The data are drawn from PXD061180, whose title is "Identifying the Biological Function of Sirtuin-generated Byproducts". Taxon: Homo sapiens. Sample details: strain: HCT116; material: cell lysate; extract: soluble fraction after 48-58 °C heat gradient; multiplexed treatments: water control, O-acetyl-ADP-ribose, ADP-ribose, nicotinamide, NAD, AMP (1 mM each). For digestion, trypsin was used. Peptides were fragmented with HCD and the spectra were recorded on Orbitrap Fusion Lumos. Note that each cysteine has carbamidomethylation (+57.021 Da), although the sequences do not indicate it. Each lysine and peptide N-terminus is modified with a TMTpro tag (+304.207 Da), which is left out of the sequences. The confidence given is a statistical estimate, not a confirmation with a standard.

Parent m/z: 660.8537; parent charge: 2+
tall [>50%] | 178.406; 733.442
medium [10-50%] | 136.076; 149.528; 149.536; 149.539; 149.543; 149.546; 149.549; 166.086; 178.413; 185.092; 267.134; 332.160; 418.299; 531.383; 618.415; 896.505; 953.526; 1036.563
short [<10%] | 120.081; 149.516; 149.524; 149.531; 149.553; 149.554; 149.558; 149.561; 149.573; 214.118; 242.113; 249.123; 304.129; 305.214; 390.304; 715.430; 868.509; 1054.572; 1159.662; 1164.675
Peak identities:
| m/z | ion |
|---|---|
| 120.081 | immonium F |
| 136.076 | immonium Y |
| 166.086 | y1 |
| 249.123 | y2-H2O |
| 267.134 | y2 |
| 305.214 | intact tag |
| 390.304 | a1 |
| 418.299 | b1 |
| 531.383 | b2 |
| 618.415 | b3 |
| 715.430 | b4-H2O |
| 733.442 | b4 |
| 868.509 | a5 |
| 896.505 | b5 |
| 953.526 | b6 |
| 1036.563 | b7-H2O |
| 1054.572 | b7 |
Interpretation: ILSDYGTTF 99%
Chemical formula: C55[13C]7H94N10[15N]2O19; Calculated mass: 1319.6934 Da; Mass error: -0.4 ppm; Explained intensity: 52%; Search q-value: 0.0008; Order not shown by the fragments: none